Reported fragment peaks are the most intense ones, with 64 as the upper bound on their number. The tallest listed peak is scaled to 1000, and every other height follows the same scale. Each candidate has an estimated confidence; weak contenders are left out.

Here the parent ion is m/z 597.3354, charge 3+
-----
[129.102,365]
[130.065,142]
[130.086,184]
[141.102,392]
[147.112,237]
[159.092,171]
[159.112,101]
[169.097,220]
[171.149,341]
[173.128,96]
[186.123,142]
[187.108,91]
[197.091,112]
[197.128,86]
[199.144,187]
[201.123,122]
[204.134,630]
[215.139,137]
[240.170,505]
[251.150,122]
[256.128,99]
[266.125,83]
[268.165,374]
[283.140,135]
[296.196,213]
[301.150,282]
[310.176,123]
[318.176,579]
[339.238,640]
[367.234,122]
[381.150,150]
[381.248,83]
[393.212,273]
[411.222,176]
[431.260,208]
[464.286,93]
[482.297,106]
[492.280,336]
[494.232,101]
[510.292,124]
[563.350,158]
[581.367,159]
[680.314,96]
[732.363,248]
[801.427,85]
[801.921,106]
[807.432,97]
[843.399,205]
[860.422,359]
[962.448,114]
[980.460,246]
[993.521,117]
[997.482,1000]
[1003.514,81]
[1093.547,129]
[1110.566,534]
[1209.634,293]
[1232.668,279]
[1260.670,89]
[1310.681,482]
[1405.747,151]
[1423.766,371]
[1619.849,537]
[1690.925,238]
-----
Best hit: VVS[Dehydrated]VLTVLHQDWLNGK, 0.80
Measured neutral mass: 1788.984 Da
Ions assigned: 147.112 [y1], 204.134 [y2], 318.176 [y3], 431.260 [y4], 732.363 [y6], 860.422 [y7], 997.482 [y8], 1110.566 [y9], 1209.634 [y10], 1310.681 [y11], 1423.766 [y12], 1690.925 [y15], 199.144 [b2], 268.165 [b3], 367.234 [b4], 581.367 [b6], 129.102 [y1-H2O], 130.086 [y1-NH3], 186.123 [y2-H2O], 187.108 [y2-NH3], 301.150 [y3-NH3], 843.399 [y7-NH3], 980.460 [y8-NH3], 1093.547 [y9-NH3], 1405.747 [y12-H2O], 563.350 [b6-H2O], 171.149 [a2], 240.170 [a3], 339.238 [a4], 141.102 [VS[Dehydrated]-CO internal], 169.097 [VS[Dehydrated] internal], 173.128 [TV-CO internal], 197.128 [LT-H2O internal], 201.123 [TV internal], 215.139 [LT internal], 251.150 [LH internal], 266.125 [HQ internal], 381.150 [HQD internal], 381.248 [VS[Dehydrated]VL internal], 494.232 [LHQD internal], 159.092 [Imm-W]

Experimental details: The specimen is from Homo sapiens. Conditions of this sample: material: cerebrospinal fluid. The proteins underwent trypsin digestion. Source instrument: Q Exactive. The software merged each recognised isotope cluster into one peak at charge 1.